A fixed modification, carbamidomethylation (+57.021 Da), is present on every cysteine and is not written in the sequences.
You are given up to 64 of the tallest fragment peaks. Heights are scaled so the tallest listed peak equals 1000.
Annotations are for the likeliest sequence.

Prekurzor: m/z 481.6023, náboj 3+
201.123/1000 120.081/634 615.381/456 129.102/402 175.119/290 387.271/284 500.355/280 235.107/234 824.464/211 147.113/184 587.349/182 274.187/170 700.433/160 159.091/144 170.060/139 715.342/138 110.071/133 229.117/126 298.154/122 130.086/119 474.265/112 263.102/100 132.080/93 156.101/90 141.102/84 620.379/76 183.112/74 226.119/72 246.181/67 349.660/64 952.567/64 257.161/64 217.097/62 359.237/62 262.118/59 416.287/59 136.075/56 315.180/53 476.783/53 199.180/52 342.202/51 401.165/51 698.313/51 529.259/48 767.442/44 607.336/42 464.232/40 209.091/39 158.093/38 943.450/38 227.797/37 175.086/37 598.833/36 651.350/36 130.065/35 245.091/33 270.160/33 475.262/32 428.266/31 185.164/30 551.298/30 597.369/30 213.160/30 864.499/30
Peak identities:
y1 +R	175.12
y2 +V	274.19
y3 +I	387.27
y4 +L	500.36
y5 +D	615.38
b2 +WK	315.18
b2²⁺	158.09
b3 +L	428.27
b6 +GDD	715.34
b8 +ID	943.45
y2-NH3	257.16
y5-H2O	597.37
b2-NH3	298.15
b6-NH3	698.31
b6-NH3²⁺	349.66
int IDL	342.20
int LGDD	401.17
imm W	159.09
Peptide: WKLGDDIDLIVR
Chance of being right: 99%
Modifications: none
Formula: C66H107N17O19
Theoretical neutral mass: 1441.7929 Da
Bonds covered: 8 of 11
Organism: Mus musculus
Residues whose order the peaks leave open: W1-K2, G4-D6

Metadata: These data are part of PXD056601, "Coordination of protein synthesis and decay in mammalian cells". Species: Mus musculus. Proteolysis was carried out with trypsin. Fragment spectra were generated by HCD and measured on Orbitrap Exploris 480.